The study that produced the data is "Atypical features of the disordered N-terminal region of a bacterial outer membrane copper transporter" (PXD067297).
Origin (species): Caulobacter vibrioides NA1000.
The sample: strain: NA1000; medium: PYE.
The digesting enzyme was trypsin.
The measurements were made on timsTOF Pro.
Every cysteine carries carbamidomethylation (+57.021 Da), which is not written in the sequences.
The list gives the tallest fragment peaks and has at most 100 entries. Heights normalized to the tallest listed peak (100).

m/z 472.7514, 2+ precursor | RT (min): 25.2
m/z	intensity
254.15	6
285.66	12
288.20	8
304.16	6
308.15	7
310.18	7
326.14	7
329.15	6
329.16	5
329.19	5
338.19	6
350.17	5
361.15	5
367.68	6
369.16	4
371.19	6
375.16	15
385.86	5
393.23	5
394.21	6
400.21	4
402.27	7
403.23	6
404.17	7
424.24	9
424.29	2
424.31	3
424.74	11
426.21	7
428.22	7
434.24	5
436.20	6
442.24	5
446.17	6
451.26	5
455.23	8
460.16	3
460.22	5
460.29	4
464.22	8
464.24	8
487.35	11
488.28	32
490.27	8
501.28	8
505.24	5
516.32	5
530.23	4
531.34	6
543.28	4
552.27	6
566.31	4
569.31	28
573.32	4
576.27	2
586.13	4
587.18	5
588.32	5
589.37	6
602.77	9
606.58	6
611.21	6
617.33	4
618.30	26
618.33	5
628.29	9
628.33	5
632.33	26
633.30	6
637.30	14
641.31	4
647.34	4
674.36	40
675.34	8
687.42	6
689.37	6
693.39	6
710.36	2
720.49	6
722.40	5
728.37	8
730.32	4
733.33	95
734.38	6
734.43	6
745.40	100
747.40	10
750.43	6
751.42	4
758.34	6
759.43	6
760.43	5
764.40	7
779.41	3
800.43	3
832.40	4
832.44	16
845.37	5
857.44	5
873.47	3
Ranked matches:
* AQAWAIER 98%
Modified residues: none; Precursor mass error: +0.7 ppm; Bond coverage: 5 of 7; Protein match: GST / metaxin-like protein (CCNA_02396, A0A0H3CAC5); Measured neutral mass: 943.488 Da; Stretches of unproven order: A5-I6, E7-R8
Assigned peaks: 304.16: y(2), 400.21: y(3)-NH3, 428.22: y(7)-H2O++, 464.24: parent-NH3++, 488.28: y(4), 674.36: y(5), 728.37: y(6)-NH3, 745.40: y(6), 873.47: y(7)